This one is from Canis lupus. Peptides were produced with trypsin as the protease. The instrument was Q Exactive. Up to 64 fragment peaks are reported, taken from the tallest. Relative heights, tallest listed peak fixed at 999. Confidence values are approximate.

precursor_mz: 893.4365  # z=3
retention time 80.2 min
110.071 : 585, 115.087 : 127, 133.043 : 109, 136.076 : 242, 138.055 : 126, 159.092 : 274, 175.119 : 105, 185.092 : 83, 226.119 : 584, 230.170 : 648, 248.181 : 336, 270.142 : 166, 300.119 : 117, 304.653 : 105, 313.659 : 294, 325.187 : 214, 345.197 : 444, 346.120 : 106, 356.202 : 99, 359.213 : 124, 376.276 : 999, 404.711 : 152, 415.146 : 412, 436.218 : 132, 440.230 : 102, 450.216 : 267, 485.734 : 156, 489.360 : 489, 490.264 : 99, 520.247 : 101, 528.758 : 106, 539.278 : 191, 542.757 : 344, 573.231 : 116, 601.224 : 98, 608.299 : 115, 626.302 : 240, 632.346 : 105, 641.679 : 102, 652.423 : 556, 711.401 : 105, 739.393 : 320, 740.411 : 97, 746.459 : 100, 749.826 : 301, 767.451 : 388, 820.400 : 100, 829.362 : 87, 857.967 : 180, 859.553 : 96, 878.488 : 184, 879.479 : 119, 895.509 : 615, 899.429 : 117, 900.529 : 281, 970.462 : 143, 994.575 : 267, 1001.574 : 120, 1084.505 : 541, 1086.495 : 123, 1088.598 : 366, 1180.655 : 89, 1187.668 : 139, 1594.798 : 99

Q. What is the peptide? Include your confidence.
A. [TMT6plex]-N[Deamidated]GHSIC[Carbamidomethyl]ANPSDDWVQDYIK[TMT6plex]
How sure: high

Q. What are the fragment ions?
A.
  110.071 immonium H
  133.043 immonium C(cam)
  136.076 immonium Y
  159.092 immonium W
  185.092 int PS
  230.170 intact tag
  270.142 b3^2+
  300.119 int PSD
  304.653 b4-18^2+
  313.659 b4^2+
  345.197 b1
  346.120 int C[Carbamidomethyl]AN
  376.276 y1
  415.146 int PSDD
  450.216 b6^2+
  485.734 b7^2+
  489.360 y2
  539.278 b3
  542.757 b8^2+
  601.224 int PSDDW
  608.299 b4-18
  652.423 y3
  711.401 a5
  739.393 b5
  749.826 b12^2+
  767.451 y4
  878.488 y5-17
  895.509 y5
  899.429 b6
  970.462 b7
  994.575 y6
  1084.505 b8
  1180.655 y7
  1594.798 y11

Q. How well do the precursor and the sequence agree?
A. Since the calculated m/z is 893.4355, the error works out to +1.1 ppm.

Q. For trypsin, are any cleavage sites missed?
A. No site was missed.